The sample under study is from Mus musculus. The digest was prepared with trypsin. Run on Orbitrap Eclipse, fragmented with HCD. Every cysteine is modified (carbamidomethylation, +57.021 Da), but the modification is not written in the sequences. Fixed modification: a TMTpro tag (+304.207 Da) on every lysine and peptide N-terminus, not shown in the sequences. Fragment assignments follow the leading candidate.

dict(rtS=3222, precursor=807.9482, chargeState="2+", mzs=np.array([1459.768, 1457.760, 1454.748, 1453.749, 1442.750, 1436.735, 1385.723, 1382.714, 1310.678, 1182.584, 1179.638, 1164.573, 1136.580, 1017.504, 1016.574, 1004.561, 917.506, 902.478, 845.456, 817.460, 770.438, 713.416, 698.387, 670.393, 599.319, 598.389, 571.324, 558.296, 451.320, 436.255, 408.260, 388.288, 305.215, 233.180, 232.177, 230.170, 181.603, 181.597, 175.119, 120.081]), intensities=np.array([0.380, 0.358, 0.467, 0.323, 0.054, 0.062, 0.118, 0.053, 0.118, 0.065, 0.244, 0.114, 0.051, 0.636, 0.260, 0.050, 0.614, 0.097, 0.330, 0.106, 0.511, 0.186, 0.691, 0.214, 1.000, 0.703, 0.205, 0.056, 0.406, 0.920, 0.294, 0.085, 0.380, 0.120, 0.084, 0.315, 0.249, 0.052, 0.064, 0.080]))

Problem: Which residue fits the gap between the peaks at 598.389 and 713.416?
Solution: Observed 115.027, residue mass 115.027, matched to aspartate (D).

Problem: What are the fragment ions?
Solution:
ion	m/z
y1	451.320
y2	598.389
y3	713.416
y4	770.438
y5	917.506
y6	1016.574
y7	1179.638
b1	436.255
b2	599.319
b3	698.387
b4	845.456
b5	902.478
b6	1017.504
b7	1164.573
a1	408.260
a2	571.324
a3	670.393
a4	817.460
a7	1136.580
Imm-F	120.081
cleaved tag	305.215

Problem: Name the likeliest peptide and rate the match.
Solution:
1) MYVFGDFK - firm

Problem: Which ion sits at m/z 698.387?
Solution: Ion b3 is the peak at m/z 698.387: the first 3 residues (MYV), charge 1+.

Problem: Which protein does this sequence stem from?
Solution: Endoplasmic reticulum resident protein 44 (Erp44, Q9D1Q6), residues 329 to 336.